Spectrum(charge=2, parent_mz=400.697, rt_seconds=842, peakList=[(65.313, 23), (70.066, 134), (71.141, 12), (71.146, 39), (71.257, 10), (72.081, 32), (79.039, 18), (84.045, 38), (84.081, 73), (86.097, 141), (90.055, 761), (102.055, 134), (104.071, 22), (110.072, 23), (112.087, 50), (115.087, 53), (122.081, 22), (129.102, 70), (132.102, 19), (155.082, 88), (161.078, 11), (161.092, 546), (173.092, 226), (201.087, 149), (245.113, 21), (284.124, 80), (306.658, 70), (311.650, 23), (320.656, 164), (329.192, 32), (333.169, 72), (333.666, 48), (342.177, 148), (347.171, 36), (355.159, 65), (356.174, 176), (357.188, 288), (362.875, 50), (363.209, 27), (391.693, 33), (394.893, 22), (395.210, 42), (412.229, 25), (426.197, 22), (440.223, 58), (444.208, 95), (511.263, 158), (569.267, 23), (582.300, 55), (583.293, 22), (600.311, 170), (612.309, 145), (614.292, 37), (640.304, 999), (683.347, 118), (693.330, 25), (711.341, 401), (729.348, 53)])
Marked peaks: 640.30 -> b6 | 90.06 -> y1 | 161.09 -> y2 | 711.34 -> b7 | 357.19 -> b3 | 173.09 -> a2 | 356.17 -> b7(2+) | 600.31 -> y6 | 320.66 -> b6(2+) | 511.26 -> b5 | 201.09 -> b2 | 612.31 -> a6 | 70.07 -> immonium P | 102.06 -> immonium E | 683.35 -> a7 | 444.21 -> y5 | 155.08 -> int(PG) | 284.12 -> int(PGE) | 355.16 -> int(PGEA) | 440.22 -> int(ERPG) | 582.30 -> y6-H2O | 729.35 -> y7 | 112.09 -> immonium R-NH3 | 84.05 -> immonium E-H2O | 347.17 -> b7-H2O(2+) | 391.69 -> p-H2O(2+) | 329.19 -> a3 | 693.33 -> b7-H2O | 311.65 -> b6-H2O(2+) | 426.20 -> y5-H2O
ID: AERPGEAA
Est. probability: 0.99
Lower-ranked matches: -
Calculated mass: 799.3824 Da
Bonds covered: 6 of 7
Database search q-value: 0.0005
Measured neutral mass: 799.379 Da
Stretches of unproven order: P4-G5

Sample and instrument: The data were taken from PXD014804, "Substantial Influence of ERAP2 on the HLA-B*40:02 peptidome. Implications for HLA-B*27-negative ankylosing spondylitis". The sample was prepared from Homo sapiens. Experimental condition: strain: HMy2.C1R transfected with HLA-B*40:02; material: B lymphoblastoid cells; extract: HLA class I-bound peptides (W6/32 immunoaffinity, acid elution). The peptides were analyzed without enzymatic digestion. The mass spectrometer used was Q Exactive, with HCD as the fragmentation method.